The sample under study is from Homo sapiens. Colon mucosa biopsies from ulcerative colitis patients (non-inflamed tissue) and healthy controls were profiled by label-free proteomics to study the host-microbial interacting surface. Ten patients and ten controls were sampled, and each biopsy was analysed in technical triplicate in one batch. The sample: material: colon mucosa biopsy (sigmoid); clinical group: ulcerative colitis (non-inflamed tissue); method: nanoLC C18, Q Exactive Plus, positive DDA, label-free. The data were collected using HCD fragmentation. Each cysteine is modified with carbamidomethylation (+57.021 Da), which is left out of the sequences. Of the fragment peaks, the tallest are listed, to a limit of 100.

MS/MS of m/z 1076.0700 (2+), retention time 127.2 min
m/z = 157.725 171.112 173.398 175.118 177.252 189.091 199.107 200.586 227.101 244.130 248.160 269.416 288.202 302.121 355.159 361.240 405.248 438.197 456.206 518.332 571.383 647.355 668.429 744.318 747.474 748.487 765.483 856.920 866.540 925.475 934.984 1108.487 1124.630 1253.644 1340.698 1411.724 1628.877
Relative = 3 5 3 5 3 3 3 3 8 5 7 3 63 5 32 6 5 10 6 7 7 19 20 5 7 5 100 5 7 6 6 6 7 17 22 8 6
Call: VALPEQTASEEETPPPLLTK isolated at M+1 [0.90]
Formula: C95H156N22O34
Explained intensity: 64%
Bonds covered: 11 of 19
Protein's organism: Homo sapiens
Residues whose order the peaks leave open: V1-A2, L3-T7, P16-L17, T19-K20
Annotated peaks:
248.16 → y2
361.24 → y3
571.38 → y5
668.43 → y6
765.48 → y7
866.54 → y8
1124.63 → y10
1253.64 → y11
1340.70 → y12
1411.72 → y13
171.11 → b2
747.47 → y7-H2O
925.48 → y17-NH3^2
199.11 → int(TP)
227.10 → int(PE)
355.16 → int(PEQ)
405.25 → int(PPPL)
456.21 → int(PEQT)
518.33 → int(PPPLL)